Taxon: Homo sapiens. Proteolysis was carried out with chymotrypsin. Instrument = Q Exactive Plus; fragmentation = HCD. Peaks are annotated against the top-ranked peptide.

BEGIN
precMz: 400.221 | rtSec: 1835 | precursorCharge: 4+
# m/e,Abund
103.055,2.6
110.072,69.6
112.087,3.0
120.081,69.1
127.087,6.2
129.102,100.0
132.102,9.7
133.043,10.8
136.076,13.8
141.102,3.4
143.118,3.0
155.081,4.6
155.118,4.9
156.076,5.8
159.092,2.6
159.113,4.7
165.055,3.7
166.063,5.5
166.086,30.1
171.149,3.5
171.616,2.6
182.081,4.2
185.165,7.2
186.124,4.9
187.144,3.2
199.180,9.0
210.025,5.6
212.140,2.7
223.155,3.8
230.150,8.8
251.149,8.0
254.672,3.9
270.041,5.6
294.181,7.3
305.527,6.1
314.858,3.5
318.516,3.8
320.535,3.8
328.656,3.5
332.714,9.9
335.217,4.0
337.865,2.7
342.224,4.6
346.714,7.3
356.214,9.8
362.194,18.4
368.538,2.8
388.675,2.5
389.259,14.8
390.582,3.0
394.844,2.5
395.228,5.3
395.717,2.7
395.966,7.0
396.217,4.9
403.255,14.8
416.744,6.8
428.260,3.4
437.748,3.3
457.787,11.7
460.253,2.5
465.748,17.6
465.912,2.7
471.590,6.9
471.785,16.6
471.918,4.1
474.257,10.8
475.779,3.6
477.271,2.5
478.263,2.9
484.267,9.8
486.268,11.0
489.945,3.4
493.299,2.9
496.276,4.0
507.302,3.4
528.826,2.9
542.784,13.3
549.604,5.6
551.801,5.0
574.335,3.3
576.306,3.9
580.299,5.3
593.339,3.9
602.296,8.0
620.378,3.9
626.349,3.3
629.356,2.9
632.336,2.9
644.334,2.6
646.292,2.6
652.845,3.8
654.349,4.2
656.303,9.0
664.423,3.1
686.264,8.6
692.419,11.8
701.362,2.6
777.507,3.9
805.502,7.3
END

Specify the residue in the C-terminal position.
F, phenylalanine.

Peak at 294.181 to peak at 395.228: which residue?
The gap amounts to 101.047; the matching residue is threonine (T) at residue mass 101.048.

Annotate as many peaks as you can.
166.086: y1, 294.181: y2, 395.228: y3, 496.276: y4, 656.303: y5, 328.656: y5++, 580.299: y10++, 471.590: y12+++, 186.124: b2, 342.224: b3, 171.616: b3++, 692.419: b7, 346.714: b7++, 805.502: b8, 403.255: b8++, 471.785: b9++, 314.858: b9+++, 551.801: b10++, 652.845: b12++, 478.263: b13+++, 388.675: y6-NH3++, 644.334: b12-NH3++, 664.423: a7, 777.507: a8, 395.717: precursor-H2O++++, 395.966: precursor-NH3++++, 110.072: Imm-H, 112.087: Imm-R-NH3, 120.081: Imm-F, 133.043: Imm-C(cam), 396.217: precursor-NH3++++ iso1

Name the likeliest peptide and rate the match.
#1 GKRPPGVLHC(cam)TTKF, probability 0.99

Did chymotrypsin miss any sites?
Count: 1. Location: after L8.

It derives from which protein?
2',3'-cyclic-nucleotide 3'-phosphodiesterase (CNP, P09543), residues 243 to 256.